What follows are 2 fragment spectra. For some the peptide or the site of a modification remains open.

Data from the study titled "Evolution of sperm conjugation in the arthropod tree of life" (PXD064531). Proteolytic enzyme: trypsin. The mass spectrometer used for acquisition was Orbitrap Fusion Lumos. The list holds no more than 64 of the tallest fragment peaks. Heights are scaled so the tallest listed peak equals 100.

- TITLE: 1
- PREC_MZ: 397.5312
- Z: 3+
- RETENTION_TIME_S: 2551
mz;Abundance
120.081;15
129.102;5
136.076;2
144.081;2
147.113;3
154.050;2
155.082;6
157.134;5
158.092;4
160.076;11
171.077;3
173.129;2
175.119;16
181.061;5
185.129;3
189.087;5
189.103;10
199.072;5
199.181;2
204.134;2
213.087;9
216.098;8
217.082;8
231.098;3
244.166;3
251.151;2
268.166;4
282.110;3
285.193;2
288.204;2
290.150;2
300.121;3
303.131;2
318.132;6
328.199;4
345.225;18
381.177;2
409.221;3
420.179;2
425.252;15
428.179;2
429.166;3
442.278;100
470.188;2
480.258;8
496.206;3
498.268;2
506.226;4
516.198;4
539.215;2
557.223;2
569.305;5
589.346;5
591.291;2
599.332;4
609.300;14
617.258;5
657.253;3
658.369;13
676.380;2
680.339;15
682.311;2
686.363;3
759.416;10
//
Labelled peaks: [(155.082, "internal PG"), (158.092, "y1-NH3"), (175.119, "y1"), (189.087, "internal SE-CO"), (199.072, "b2-NH3"), (216.098, "b2"), (217.082, "internal SE"), (268.166, "internal PGL"), (288.204, "y2"), (303.131, "b3"), (328.199, "y3-NH3"), (345.225, "y3"), (425.252, "y4-NH3"), (442.278, "y4"), (759.416, "y7")]
First choice: SQSEMSVPGLR (likely)

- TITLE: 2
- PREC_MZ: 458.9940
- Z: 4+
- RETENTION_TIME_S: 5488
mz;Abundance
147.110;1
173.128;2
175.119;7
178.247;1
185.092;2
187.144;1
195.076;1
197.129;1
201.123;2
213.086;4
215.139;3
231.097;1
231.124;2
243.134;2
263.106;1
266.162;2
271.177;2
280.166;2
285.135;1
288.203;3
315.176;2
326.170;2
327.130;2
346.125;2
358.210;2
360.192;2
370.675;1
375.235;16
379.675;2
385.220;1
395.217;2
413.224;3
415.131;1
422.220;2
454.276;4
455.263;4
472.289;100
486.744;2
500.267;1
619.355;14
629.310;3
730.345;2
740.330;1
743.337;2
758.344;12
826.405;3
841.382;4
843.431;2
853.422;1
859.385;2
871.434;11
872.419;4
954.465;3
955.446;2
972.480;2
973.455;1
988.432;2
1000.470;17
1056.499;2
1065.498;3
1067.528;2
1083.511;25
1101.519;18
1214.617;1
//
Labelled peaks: [(173.128, "internal SI-CO"), (175.119, "y1"), (185.092, "internal PS"), (187.144, "internal TL-CO"), (197.129, "internal TL-H2O"), (201.123, "internal SI"), (213.086, "internal ET-H2O"), (215.139, "internal TL"), (231.097, "internal ET"), (243.134, "internal EL"), (266.162, "b2"), (271.177, "y2-NH3"), (285.135, "internal HF"), (288.203, "y2"), (346.125, "internal SEE"), (358.210, "y3-NH3"), (370.675, "b6-H2O++"), (375.235, "y3"), (379.675, "b6++"), (395.217, "b3-H2O"), (413.224, "b3"), (454.276, "y4-H2O"), (455.263, "y4-NH3"), (472.289, "y4"), (500.267, "b4"), (619.355, "y5"), (629.310, "b5"), (740.330, "b6-H2O"), (758.344, "b6"), (843.431, "a7"), (853.422, "b7-H2O"), (871.434, "b7"), (972.480, "a8"), (1000.470, "b8"), (1083.511, "b9-H2O"), (1101.519, "b9"), (1214.617, "b10")]
First choice: KHFSEELETLFPSIR (likely)